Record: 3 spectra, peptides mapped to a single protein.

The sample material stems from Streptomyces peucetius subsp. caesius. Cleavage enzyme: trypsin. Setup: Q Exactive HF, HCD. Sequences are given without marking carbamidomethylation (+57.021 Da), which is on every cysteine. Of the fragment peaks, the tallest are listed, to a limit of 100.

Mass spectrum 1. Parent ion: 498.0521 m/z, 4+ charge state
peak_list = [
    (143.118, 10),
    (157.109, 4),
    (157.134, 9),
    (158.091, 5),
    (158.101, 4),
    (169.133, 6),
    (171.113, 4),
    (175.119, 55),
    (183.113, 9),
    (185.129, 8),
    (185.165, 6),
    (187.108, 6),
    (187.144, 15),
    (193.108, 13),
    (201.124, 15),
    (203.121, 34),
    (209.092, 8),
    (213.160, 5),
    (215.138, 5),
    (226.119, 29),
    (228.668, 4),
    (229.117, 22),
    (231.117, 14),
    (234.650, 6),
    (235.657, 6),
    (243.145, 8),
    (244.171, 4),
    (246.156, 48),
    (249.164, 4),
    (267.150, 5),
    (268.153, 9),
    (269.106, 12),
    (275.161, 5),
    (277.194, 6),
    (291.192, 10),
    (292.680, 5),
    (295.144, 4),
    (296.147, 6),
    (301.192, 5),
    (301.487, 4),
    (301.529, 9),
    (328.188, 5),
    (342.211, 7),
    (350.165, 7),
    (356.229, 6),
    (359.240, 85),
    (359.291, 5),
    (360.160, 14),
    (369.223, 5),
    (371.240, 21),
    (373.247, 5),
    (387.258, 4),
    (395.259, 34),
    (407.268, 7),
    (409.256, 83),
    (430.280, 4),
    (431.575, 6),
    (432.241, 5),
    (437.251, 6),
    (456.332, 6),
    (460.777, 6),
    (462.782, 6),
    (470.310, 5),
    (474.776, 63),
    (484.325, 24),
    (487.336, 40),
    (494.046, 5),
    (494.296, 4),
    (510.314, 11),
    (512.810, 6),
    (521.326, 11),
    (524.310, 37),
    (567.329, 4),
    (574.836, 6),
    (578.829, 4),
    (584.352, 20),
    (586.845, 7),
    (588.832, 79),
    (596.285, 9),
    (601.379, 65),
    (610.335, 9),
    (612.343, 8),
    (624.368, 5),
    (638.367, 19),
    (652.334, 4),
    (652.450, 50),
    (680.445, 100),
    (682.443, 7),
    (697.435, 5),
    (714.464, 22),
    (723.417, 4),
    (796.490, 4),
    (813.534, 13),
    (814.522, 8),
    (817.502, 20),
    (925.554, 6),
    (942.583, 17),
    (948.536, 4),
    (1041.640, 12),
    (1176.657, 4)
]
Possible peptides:
#1 TIRIPVHMVEVINKLAR (0.99)
Ions assigned: 157.109 y1-H2O | 157.134 int LA-CO | 158.091 y1-NH3 | 175.119 y1 | 185.129 int LA | 185.165 int VI-CO | 187.144 a2 | 201.124 int VE-CO | 203.121 int MV-CO | 213.160 int VI | 215.138 b2 | 229.117 int VE | 231.117 int MV | 235.657 y4-NH3++ | 243.145 int NK | 244.171 y4++ | 246.156 y2 | 269.106 int HM | 291.192 b5++ | 292.680 y5-NH3++ | 301.192 y5++ | 328.188 int VEV | 342.211 y3-NH3 | 356.229 int INK | 359.240 y3 | 360.160 int MVE | 371.240 b3 | 407.268 y7++ | 409.256 b7++ | 437.251 y11+++ | 456.332 a4 | 462.782 y8-H2O++ | 470.310 y4-NH3 | 474.776 b8++ | 484.325 b4 | 487.336 y4 | 512.810 y9-NH3++ | 521.326 y9++ | 524.310 b9++ | 584.352 y5-NH3 | 586.845 y10++ | 588.832 b10++ | 601.379 y5 | 638.367 b11++ | 652.450 a6 | 680.445 b6 | 697.435 y6-NH3 | 714.464 y6 | 813.534 y7 | 817.502 b7 | 925.554 y8-NH3 | 948.536 b8 | 1041.640 y9 | 1176.657 b10

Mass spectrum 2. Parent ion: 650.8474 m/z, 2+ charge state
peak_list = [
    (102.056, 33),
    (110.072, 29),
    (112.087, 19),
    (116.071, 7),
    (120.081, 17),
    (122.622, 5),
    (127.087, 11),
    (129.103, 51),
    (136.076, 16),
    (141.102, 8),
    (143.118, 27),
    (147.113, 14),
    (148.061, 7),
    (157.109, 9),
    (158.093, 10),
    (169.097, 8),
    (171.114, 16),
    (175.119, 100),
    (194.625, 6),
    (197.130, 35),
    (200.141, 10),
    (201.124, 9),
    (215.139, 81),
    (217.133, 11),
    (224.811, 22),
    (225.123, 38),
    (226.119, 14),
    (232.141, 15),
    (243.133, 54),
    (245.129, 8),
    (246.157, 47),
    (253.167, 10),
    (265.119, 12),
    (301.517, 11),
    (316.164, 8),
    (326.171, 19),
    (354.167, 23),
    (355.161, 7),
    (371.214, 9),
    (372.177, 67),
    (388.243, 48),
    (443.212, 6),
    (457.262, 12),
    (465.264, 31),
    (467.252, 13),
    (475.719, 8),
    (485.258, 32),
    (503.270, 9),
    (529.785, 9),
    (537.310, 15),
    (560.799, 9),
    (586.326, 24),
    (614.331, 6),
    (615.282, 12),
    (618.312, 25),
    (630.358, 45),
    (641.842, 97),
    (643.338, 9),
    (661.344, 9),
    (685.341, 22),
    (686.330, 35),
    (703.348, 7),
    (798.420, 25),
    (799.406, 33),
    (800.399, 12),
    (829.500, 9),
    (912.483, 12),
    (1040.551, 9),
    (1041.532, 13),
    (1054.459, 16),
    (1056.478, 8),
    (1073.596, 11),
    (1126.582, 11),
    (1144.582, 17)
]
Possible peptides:
#1 ELEIIAEDGRR (0.99)
Ions assigned: 102.056 a1 | 112.087 Imm-R-NH3 | 157.109 y1-H2O | 158.093 y1-NH3 | 175.119 y1 | 215.139 a2 | 225.123 b2-H2O | 243.133 b2 | 354.167 b3-H2O | 371.214 y3-NH3 | 372.177 b3 | 388.243 y3 | 465.264 y8++ | 467.252 b4-H2O | 485.258 b4 | 503.270 y4 | 529.785 y9++ | 586.326 y10++ | 615.282 y5-NH3 | 641.842 prec-H2O++ | 685.341 y6-H2O | 686.330 y6-NH3 | 703.348 y6 | 798.420 b7 | 799.406 y7-NH3 | 912.483 y8-NH3 | 1040.551 y9-H2O | 1041.532 y9-NH3 | 1126.582 b10

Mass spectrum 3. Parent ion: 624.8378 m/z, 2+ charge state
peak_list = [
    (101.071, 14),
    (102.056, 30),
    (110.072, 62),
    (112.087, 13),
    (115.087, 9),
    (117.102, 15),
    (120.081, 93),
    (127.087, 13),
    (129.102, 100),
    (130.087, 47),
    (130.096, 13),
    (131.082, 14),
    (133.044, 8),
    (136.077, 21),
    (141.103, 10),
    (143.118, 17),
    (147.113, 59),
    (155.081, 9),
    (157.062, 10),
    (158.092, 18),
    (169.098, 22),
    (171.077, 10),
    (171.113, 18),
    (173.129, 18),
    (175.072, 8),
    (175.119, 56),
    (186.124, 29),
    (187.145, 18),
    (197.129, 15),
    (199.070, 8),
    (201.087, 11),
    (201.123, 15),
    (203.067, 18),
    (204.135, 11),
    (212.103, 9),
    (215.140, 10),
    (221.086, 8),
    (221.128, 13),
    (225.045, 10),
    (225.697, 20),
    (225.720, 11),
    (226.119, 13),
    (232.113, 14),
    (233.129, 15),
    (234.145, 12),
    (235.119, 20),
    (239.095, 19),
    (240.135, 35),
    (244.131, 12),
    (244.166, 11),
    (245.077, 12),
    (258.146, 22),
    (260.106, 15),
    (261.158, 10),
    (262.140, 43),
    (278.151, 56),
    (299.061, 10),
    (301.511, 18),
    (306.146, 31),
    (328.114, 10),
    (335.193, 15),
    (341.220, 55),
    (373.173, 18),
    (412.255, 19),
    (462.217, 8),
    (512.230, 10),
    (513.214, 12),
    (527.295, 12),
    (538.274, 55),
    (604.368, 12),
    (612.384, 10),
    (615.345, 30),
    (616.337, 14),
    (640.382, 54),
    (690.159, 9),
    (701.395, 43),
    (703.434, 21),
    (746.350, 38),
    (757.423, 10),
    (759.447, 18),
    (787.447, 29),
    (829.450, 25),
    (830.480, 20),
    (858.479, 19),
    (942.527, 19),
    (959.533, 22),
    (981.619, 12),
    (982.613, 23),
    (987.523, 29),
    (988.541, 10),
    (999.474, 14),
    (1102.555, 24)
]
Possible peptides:
#1 RIEAGLFAEDK (0.90)
Ions assigned: 102.056 Imm-E | 112.087 Imm-R-NH3 | 120.081 Imm-F | 129.102 y1-H2O | 130.087 y1-NH3 | 147.113 y1 | 244.131 y2-H2O | 262.140 y2 | 373.173 y3-H2O | 462.217 y4 | 527.295 b5 | 538.274 y10-NH3++ | 612.384 a6 | 640.382 b6 | 759.447 a7 | 787.447 b7 | 858.479 b8 | 959.533 a9 | 987.523 b9 | 1102.555 b10

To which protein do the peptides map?
RNA polymerase sigma factor SigA (sigA, A0ABY6ID11).

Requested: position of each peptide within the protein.
RIEAGLFAEDK (246-256), ELEIIAEDGRR (270-280), TIRIPVHMVEVINKLAR (355-371).

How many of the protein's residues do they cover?
39/518 residues (8%).